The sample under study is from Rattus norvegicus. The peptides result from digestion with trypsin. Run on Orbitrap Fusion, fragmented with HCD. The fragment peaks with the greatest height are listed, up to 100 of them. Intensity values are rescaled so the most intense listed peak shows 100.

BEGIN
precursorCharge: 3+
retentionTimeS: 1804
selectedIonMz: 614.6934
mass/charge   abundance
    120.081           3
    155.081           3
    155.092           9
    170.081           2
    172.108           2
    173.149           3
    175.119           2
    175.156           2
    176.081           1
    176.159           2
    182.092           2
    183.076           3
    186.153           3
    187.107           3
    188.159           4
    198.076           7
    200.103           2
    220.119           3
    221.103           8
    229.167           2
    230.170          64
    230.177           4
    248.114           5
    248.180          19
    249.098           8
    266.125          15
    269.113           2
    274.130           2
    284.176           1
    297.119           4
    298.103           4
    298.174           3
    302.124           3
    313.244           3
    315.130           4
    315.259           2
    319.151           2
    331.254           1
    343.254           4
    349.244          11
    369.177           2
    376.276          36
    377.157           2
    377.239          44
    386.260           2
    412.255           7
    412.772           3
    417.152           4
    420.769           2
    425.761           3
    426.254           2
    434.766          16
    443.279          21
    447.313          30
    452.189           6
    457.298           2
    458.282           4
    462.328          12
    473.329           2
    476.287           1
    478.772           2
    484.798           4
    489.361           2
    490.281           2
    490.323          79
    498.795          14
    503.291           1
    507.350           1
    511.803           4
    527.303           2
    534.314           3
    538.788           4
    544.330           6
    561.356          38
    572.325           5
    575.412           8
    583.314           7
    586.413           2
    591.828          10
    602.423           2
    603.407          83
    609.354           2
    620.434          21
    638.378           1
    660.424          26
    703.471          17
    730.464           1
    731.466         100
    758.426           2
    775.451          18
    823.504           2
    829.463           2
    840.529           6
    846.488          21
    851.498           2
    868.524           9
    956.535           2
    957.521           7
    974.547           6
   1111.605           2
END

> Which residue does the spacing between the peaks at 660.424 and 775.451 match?
The difference is 115.027, which corresponds to aspartate (D), residue mass 115.027.

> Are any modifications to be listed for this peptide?
Yes. Reportable: a TMT 6/10/11-plex tag on the N-terminus and a TMT 6/10/11-plex tag on K12.

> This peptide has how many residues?
The peptide is 12 residues long.

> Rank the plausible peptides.
[TMT6plex]-FLLQHQADVNAK[TMT6plex]
Confidence in the match: confident

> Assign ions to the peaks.
376.276 y1 | 447.313 y2 | 561.356 y3 | 660.424 y4 | 775.451 y5 | 846.488 y6 | 974.547 y7 | 1111.605 y8 | 377.239 b1 | 490.323 b2 | 603.407 b3 | 731.466 b4 | 868.524 b5 | 434.766 b5++ | 498.795 b6++ | 534.314 b7++ | 591.828 b8++ | 544.330 y3-NH3 | 758.426 y5-NH3 | 829.463 y6-NH3 | 956.535 y7-H2O | 957.521 y7-NH3 | 478.772 y7-H2O++ | 851.498 b5-NH3 | 425.761 b5-H2O++ | 426.254 b5-NH3++ | 490.281 b6-NH3++ | 583.314 b8-NH3++ | 349.244 a1 | 462.328 a2 | 575.412 a3 | 703.471 a4 | 840.529 a5 | 172.108 int. QA-CO | 200.103 int. QA | 266.125 int. QH | 315.130 int. QAD | 452.189 int. HQAD | 120.081 imm F | 230.170 tag ion

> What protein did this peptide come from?
Ankyrin 1 (Ank1, A0A8I5ZJ94), residues 752 to 763.

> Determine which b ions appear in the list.
b1, b2, b3, b4, b5, b6, b7 and b8.

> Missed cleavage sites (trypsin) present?
Zero missed sites.